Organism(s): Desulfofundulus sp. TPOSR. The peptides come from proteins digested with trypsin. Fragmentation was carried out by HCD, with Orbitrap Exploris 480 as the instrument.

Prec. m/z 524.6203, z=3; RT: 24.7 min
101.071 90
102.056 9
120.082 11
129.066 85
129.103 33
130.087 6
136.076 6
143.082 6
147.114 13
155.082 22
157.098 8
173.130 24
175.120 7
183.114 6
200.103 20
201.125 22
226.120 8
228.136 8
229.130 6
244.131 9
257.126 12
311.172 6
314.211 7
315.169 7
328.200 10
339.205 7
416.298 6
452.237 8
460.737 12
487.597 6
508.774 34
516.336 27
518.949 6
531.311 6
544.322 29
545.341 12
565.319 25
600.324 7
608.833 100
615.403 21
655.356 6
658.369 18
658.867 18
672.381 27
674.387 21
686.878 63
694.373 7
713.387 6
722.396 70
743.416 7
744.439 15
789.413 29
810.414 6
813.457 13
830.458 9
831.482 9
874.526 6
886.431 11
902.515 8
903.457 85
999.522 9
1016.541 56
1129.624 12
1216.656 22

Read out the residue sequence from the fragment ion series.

Given a precursor m/z of 524.6203 and a charge of 3+, the neutral mass equals 1570.839 Da.

With water plus a proton (19.018) as the starting point, the y ladder from the C-terminus reads:
y1 147.114: +128.096 = K
y3 416.298: +269.184 = a gap (could be L/I + R, in either order)
y4 545.341: +129.043 = E
y5 674.387: +129.046 = E
y6 789.413: +115.026 = D
y7 903.457: +114.044 = N
y8 1016.541: +113.084 = L/I
y9 1129.624: +113.083 = L/I
y10 1216.656: +87.032 = S
Mass difference, last y ion to MH+: 355.19 = a stretch that the mass alone does not identify

The b series is read from the N-terminus and starts from a proton (1.007):
b ion 129.066: +128.059 = a gap (could be Q, or A + G, in either order)
b ion 200.103: +71.037 = A
b ion 257.126: +57.023 = G

The complement of y 1216.656 lies 99.07 from b 257.126: V

Result: [gap 128.059]AGVSLLNDEE[gap 269.184]K, incomplete where a mass is shown. L stands for leucine or isoleucine, which have the same mass.

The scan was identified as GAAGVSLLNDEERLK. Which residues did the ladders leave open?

128.059: GA, 128.059 by calculation
269.184: RL, 269.185 by calculation
Calculated mass 1570.831 Da; observed 1570.839 Da.

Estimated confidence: very strong, 99%
Peaks accounted for:
y1 147.114
y3 416.298
y4 545.341
y5 674.387
y6 789.413
y7 903.457
y7²⁺ 452.237
y8 1016.541
y8²⁺ 508.774
y9 1129.624
y9²⁺ 565.319
y10 1216.656
y10²⁺ 608.833
y11²⁺ 658.369
y12²⁺ 686.878
y13²⁺ 722.396
b2 129.066
b3 200.103
b4 257.126
y1-H2O 129.103
y1-NH3 130.087
y7-NH3 886.431
y8-NH3 999.522
y10-NH3²⁺ 600.324
y13-H2O²⁺ 713.387
a2 101.071
a4 229.130
precursor-NH3³⁺ 518.949
int. AA 143.082
int. GV 157.098
int. SL-CO 173.130
int. SL-H2O 183.114
int. SL 201.125
int. GVS-H2O 226.120
int. LN 228.136
int. GVS 244.131
int. SLL 314.211
int. AGVS 315.169
imm. E 102.056
y11²⁺ isotope 658.867